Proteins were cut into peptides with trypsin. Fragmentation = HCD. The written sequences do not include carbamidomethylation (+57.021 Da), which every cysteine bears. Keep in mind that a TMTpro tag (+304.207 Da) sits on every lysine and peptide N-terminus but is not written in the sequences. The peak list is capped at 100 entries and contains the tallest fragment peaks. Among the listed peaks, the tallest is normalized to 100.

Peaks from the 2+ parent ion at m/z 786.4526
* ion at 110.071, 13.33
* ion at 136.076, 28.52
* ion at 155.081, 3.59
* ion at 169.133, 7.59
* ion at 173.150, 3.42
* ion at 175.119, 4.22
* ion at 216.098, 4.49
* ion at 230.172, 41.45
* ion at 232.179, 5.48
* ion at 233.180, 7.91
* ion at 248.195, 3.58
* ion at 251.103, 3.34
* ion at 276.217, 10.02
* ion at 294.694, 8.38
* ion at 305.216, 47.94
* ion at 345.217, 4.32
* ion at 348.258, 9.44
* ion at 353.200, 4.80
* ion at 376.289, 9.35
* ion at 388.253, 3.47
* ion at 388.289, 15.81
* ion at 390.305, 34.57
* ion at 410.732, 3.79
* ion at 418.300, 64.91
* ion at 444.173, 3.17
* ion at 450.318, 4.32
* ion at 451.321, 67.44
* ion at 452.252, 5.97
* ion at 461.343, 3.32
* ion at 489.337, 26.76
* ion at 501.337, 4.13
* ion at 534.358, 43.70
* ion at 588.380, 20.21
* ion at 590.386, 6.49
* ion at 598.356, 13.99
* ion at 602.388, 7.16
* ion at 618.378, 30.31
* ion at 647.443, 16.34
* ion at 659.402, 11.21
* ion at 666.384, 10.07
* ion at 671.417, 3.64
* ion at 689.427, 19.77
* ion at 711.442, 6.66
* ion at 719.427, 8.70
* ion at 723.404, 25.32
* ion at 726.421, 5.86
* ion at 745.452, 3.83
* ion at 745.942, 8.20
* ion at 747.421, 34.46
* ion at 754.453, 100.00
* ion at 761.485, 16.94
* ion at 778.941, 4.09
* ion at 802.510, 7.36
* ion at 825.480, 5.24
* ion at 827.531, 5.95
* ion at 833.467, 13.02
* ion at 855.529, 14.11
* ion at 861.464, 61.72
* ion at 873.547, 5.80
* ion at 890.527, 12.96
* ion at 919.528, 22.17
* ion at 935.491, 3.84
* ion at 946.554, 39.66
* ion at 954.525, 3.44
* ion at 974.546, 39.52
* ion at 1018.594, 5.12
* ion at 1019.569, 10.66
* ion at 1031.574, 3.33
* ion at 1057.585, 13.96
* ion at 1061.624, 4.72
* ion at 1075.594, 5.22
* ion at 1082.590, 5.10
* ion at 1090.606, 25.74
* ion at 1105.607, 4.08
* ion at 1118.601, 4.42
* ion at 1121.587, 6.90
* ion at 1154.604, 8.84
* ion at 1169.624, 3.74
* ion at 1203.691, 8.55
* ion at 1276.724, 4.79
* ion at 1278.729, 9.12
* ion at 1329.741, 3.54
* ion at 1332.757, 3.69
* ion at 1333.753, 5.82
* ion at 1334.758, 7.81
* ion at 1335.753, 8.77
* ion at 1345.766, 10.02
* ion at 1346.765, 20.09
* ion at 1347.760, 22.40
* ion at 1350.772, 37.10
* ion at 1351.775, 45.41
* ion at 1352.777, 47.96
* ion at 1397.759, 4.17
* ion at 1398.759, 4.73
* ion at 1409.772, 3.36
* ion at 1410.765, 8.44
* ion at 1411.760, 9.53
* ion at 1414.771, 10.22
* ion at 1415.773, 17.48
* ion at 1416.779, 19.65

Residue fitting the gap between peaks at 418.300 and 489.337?
Gap: 71.037 | Match: alanine (A) | Residue mass: 71.037

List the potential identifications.
  IAEENIM(+15.99)K - very strong

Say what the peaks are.
451.321 = y1; 598.356 = y2; 711.442 = y3; 825.480 = y4; 954.525 = y5; 1154.604 = y7; 418.300 = b1; 489.337 = b2; 618.378 = b3; 747.421 = b4; 861.464 = b5; 974.546 = b6; 1121.587 = b7; 534.358 = y2-CH4SO; 647.443 = y3-CH4SO; 761.485 = y4-CH4SO; 890.527 = y5-CH4SO; 1019.569 = y6-CH4SO; 1090.606 = y7-CH4SO; 1057.585 = b7-CH4SO; 390.305 = a1; 461.343 = a2; 590.386 = a3; 719.427 = a4; 833.467 = a5; 946.554 = a6; 754.453 = prec-CH4SO(2+); 444.173 = int(AEEN); 305.216 = tag ion